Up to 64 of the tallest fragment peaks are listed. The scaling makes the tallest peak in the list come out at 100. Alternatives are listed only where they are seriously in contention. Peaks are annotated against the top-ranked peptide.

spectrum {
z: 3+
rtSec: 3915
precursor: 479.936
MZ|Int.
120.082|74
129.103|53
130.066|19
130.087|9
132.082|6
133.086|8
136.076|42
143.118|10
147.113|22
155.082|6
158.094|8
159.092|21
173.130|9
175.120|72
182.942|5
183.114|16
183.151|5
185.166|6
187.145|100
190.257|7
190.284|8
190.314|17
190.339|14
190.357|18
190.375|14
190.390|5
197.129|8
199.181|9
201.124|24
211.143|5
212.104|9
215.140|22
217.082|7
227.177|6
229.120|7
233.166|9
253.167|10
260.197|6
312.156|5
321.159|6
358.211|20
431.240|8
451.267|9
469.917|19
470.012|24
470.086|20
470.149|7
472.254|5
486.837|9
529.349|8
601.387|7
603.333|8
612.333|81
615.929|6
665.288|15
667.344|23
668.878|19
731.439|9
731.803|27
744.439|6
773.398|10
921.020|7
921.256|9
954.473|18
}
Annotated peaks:
ion	m/z
y1	175.120
y3	451.267
y5	667.344
y7	954.473
y9++	612.333
y10++	668.878
b2	215.140
y1-NH3	158.094
y2-NH3	321.159
y9-H2O++	603.333
b2-H2O	197.129
a2	187.145
internal-LL-CO	199.181
internal-SE	217.082
internal-LL	227.177
immonium Y	136.076
immonium W	159.092
Likeliest peptide: TLLRTWSELYR
Match confidence: 99%
Close rivals: -
Molecular formula: C66H104N18O18; Calculated monoisotopic mass: 1436.7776 Da; Explained intensity: 43%; Backbone bonds with an ion: 6 of 10; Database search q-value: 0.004; Protein's organism: Homo sapiens; Order not shown by the fragments: L3-R4, T5-W6, S7-E8, L9-Y10

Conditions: Organism: Homo sapiens. Protease used: trypsin. MS instrument: Q Exactive HF | fragmentation: HCD.